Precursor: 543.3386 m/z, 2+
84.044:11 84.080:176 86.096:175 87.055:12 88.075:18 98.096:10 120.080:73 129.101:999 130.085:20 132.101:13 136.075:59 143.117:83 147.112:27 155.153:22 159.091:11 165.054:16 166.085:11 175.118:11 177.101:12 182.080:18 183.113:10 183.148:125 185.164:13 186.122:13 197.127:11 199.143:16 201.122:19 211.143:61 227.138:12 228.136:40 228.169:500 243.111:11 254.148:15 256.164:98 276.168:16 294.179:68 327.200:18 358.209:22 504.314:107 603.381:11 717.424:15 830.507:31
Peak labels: 147.112 y1, 294.179 y2, 504.314 y4, 603.381 y5, 717.424 y6, 830.507 y7, 256.164 b2, 130.085 y1-NH3, 276.168 y2-H2O, 129.101 a1, 228.169 a2, 183.148 internal-PI-CO, 197.127 internal-VP, 211.143 internal-PI, 327.200 internal-VIN, 358.209 internal-PIF, 84.080 imm. K-NH3, 86.096 imm. L/I, 87.055 imm. N, 120.080 imm. F
Best candidate: [Carbamidomethyl]-VVINVPIFK (confidence 75%)

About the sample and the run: The sample: genotype: wild type. Protease for the digest: trypsin. Method used for fragmentation: HCD.